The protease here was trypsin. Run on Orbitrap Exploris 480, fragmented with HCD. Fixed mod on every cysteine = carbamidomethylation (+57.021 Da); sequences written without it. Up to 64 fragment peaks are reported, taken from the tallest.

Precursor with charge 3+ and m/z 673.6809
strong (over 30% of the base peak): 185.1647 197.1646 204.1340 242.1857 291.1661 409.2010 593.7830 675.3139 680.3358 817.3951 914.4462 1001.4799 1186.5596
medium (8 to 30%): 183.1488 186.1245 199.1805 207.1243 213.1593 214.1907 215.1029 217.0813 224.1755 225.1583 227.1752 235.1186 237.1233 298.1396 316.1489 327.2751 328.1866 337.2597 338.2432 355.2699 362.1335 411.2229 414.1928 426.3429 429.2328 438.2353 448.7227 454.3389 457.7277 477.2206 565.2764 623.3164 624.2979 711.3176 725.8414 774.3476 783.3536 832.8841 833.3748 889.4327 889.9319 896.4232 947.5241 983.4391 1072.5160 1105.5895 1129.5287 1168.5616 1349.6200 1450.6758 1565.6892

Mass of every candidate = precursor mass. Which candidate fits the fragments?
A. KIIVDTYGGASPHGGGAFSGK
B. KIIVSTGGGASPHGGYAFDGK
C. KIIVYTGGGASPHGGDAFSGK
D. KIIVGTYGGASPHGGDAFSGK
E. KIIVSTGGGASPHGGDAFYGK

(A)

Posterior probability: 99%
Labelled peaks:
mz,ion
185.1647,int(IV-CO)
186.1245,y2-H2O
199.1805,int(II-CO)
204.1340,y2
207.1243,int(PH-CO)
213.1593,int(IV)
214.1907,a2
215.1029,int(VD)
217.0813,int(DT)
224.1755,b2-H2O
225.1583,b2-NH3
227.1752,int(II)
235.1186,int(PH)
242.1857,b2
291.1661,y3
298.1396,int(VDT-H2O)
316.1489,int(VDT)
327.2751,a3
328.1866,int(IVD)
337.2597,b3-H2O
338.2432,b3-NH3
355.2699,b3
409.2010,y9++
426.3429,a4
429.2328,int(IVDT)
438.2353,y4
448.7227,y10-H2O++
454.3389,b4
457.7277,y10++
477.2206,int(PHGGGA)
565.2764,y13++
593.7830,y14++
623.3164,y7
675.3139,y15++
680.3358,y8
725.8414,y16++
774.3476,y17-H2O++
783.3536,y17++
817.3951,y9
832.8841,y18++
889.4327,y19++
889.9319,y19++ isotope
914.4462,y10
947.5241,b9
1001.4799,y11
1072.5160,y12
1105.5895,b11
1129.5287,y13
1186.5596,y14
1349.6200,y15
1450.6758,y16
1565.6892,y17